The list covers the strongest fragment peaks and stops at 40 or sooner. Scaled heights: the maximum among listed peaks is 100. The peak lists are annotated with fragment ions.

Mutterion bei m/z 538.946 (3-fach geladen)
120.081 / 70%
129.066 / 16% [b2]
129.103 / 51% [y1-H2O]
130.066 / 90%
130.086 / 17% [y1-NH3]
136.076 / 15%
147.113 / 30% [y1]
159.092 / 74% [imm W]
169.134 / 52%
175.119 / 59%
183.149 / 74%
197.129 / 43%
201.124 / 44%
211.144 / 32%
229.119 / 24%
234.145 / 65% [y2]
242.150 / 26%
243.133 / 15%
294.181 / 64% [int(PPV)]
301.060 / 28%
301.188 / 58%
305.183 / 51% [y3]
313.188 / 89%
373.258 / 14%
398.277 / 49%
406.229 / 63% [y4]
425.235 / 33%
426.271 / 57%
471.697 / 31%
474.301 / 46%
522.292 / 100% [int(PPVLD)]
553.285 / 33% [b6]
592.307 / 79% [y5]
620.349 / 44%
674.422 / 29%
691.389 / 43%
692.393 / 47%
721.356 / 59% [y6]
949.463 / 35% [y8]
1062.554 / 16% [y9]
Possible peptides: {"GAMPPVLDLEWTASK": "99%"}
Modified residues: none; Cleavages seen: 9 of 14; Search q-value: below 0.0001; Source protein: Glycoside hydrolase, family 25 (Pden_2185, A1B433); Location: 138-152; Protein's organism: Paracoccus denitrificans; Precursor neutral mass: 1613.816 Da

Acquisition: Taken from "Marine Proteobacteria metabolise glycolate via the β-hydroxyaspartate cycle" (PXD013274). Source species: Paracoccus denitrificans PD1222. Experimental condition: strain: PD1222; material: cells; time: mid-exponential phase; extract: SDS lysate, tryptic peptides (SP3). Enzyme used for proteolysis: trypsin. The instrument used was Q Exactive.